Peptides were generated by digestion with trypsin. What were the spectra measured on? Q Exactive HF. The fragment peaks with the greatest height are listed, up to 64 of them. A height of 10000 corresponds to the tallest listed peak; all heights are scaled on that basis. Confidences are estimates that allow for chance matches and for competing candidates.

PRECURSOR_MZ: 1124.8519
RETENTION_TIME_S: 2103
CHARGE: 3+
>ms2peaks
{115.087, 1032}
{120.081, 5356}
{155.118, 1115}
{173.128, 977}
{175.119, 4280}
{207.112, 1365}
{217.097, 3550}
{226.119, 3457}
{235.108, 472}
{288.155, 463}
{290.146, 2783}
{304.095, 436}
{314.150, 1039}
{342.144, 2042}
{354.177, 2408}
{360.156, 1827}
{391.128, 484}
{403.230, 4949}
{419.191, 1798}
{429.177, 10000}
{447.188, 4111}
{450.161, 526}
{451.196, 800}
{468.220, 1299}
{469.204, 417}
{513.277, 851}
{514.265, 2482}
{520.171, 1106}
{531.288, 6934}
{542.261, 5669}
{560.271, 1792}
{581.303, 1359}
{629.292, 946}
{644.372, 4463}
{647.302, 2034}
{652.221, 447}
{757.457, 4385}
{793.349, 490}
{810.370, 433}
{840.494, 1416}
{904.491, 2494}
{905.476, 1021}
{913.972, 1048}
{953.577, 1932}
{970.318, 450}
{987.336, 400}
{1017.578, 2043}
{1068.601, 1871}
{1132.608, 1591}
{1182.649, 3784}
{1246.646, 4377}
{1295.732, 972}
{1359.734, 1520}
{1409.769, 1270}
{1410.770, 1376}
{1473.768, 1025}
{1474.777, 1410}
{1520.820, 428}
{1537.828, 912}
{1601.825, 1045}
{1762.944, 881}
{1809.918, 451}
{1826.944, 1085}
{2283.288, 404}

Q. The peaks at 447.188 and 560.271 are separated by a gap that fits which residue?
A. It works out to 113.083, which fits leucine or isoleucine (L/I) (residue mass 113.084).

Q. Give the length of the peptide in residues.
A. 29 residues long.

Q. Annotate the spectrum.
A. 120.08 -> imm(F); 175.12 -> y1; 207.11 -> int(FS-CO); 217.10 -> int(FS-H2O); 226.12 -> int(PQ); 235.11 -> int(FS); 288.16 -> int(SIS); 290.15 -> y2; 342.14 -> b3-H2O; 354.18 -> int(PQQ); 360.16 -> b3; 403.23 -> y3; 419.19 -> a4; 429.18 -> b4-H2O; 447.19 -> b4; 450.16 -> int(NGYD); 468.22 -> int(PQQN); 469.20 -> int(DPQQ); 513.28 -> y4-H2O; 514.27 -> y4-NH3; 531.29 -> y4; 542.26 -> b5-H2O; 560.27 -> b5; 581.30 -> int(PQQNL); 629.29 -> b6-H2O; 644.37 -> y5; 647.30 -> b6; 757.46 -> y6; 840.49 -> y7-CH4SO; 904.49 -> y7; 913.97 -> y15++; 953.58 -> y8-CH4SO; 1017.58 -> y8; 1068.60 -> y9-CH4SO; 1132.61 -> y9; 1182.65 -> y10-CH4SO; 1246.65 -> y10; 1295.73 -> y11-CH4SO; 1359.73 -> y11; 1409.77 -> y12-CH4SO; 1410.77 -> y12-CH4SO M+1; 1473.77 -> y12; 1474.78 -> y12 M+1; 1537.83 -> y13-CH4SO; 1601.83 -> y13; 1762.94 -> y15-CH4SO; 1809.92 -> y15-NH3; 1826.94 -> y15

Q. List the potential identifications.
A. [-17.0265]-QTFSISSM[+15.9949]SENGYDPQQNLNDLM[+15.9949]LLQLDR
Match confidence: 99%